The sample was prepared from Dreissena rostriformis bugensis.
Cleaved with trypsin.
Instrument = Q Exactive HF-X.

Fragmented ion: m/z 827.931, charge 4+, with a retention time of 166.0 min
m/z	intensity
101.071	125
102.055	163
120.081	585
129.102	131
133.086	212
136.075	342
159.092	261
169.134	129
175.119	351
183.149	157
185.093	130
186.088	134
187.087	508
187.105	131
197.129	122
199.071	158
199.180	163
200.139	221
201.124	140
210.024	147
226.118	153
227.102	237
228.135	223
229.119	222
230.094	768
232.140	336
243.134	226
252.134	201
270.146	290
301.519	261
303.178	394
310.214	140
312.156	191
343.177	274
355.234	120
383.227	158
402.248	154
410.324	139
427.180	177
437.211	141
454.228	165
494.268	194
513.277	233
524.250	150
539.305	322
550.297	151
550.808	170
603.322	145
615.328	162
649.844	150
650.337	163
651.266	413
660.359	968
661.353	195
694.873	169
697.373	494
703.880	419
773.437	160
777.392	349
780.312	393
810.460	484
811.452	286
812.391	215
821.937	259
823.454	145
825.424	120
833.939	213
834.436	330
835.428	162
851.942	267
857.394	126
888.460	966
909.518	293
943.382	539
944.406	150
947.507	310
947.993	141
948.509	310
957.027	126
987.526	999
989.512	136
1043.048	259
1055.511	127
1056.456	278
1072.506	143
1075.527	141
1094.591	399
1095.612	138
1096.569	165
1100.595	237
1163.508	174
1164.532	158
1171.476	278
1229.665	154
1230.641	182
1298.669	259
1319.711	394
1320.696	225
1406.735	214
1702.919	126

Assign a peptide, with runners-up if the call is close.
RNELFLDVLESVNLLM[Oxidation]SPQGQVLSAHVAGR
Probability: 0.90
Runners-up: none in contention

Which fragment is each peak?
987.526 (b8), 660.359 (b5), 888.460 (b7), 120.081 (F immonium), 697.373 (y7), 810.460 (y8), 703.880 (y14(2+)), 1094.591 (y11), 1319.711 (y13), 303.178 (y3), 175.119 (y1), 777.392 (y15(2+)), 232.140 (y2), 834.436 (y16(2+) M+1), 539.305 (y5), 947.507 (y18(2+)), 909.518 (y9), 1298.669 (b11-18), 821.937 (b14(2+)), 1100.595 (b9), 513.277 (b4), 243.134 (internal EL), 228.135 (internal NL), 229.119 (internal LD), 200.139 (internal NL-28), 1406.735 (y14), 833.939 (y16(2+)), 494.268 (b8(2+)), 550.808 (b9(2+)), 694.873 (y14-18(2+)), 1096.569 (y21-17(2+)), 650.337 (b11-17(2+)), 102.055 (E immonium), 615.328 (b10(2+)), 773.437 (b6), 402.248 (y4), 1229.665 (b10), 226.118 (internal PQ), 649.844 (b11-18(2+)), 603.322 (y12-17(2+)), 823.454 (precursor-18(4+)), 201.124 (internal LS), 186.088 (internal QG), 185.093 (internal SP), 101.071 (Q immonium), 825.424 (y16-17(2+))

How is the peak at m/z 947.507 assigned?
m/z 947.507, ion y18(2+), the last 18 residues (NLLMSPQGQVLSAHVAGR), charge 2+.

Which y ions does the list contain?
y1, y2, y3, y4, y5, y7, y8, y9, y11, y13, y14, y15, y16 and y18.